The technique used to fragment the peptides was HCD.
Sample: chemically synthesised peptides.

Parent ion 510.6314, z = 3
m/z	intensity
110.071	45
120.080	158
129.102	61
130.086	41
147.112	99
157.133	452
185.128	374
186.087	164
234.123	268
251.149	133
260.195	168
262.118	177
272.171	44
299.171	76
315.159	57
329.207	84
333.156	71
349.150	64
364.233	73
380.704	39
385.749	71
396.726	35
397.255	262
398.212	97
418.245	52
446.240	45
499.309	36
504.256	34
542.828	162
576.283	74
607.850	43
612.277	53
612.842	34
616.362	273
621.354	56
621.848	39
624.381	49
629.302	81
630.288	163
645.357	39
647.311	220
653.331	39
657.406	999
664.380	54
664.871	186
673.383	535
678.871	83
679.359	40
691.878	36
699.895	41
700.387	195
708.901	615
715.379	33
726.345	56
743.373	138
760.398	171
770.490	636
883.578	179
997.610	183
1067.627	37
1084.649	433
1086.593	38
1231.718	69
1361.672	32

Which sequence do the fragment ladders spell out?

The neutral mass of the precursor (m/z 510.6314, 3+) is 1528.872 Da.

y ladder as read from the C-terminus, with water plus a proton (19.018) as the base:
y1 147.112: +128.094 = K
y2 260.195: +113.083 = L/I
y3 397.255: +137.060 = H
y5 657.406: +260.151 = a gap that may be F + L/I (this step gives no order)
y6 770.490: +113.084 = L/I
y7 883.578: +113.088 = L/I
y8 997.610: +114.032 = N
y9 1084.649: +87.039 = S
y10 1231.718: +147.069 = F
From the end of the y ladder to the whole peptide (MH+): 298.16 = a gap, left open

b series | from N-terminus | start H+ (1.007):
b2 185.128: +184.121 = a gap that may be A + L/I (this step gives no order)
b3 299.171: +114.043 = N
b4 446.240: +147.069 = F
b6 647.311: +201.071 = a gap that may be N + S (this step gives no order)
b7 760.398: +113.087 = L/I

Partial sequence: (184.121 Da)NFSNLL(260.151 Da)HLK. Read L as L or I.

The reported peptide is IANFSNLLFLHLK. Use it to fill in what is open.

184.121 Da is IA, whose residues add up to 184.121.
260.151 Da is FL, whose residues add up to 260.152.
Calculated mass 1528.877 Da; observed 1528.872 Da.

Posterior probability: 0.99
Matched peaks: 110.071 (Imm-H), 120.080 (Imm-F), 129.102 (y1-H2O), 130.086 (y1-NH3), 147.112 (y1), 157.133 (a2), 185.128 (b2), 186.087 (int(AN)), 234.123 (int(NF-CO)), 251.149 (int(LH)), 260.195 (y2), 262.118 (int(NF)), 299.171 (b3), 329.207 (y5^2+), 333.156 (int(ANF)), 349.150 (int(NFS)), 364.233 (int(LHL)), 385.749 (y6^2+), 397.255 (y3), 418.245 (a4), 446.240 (b4), 499.309 (y8^2+), 542.828 (y9^2+), 607.850 (y10-NH3^2+), 616.362 (y10^2+), 629.302 (b6-H2O), 630.288 (b6-NH3), 647.311 (b6), 657.406 (y5), 664.380 (y11-H2O^2+), 664.871 (y11-NH3^2+), 673.383 (y11^2+), 699.895 (y12-H2O^2+), 700.387 (y12-NH3^2+), 708.901 (y12^2+), 743.373 (b7-NH3), 760.398 (b7), 770.490 (y6), 883.578 (y7), 997.610 (y8), 1067.627 (y9-NH3), 1084.649 (y9), 1231.718 (y10)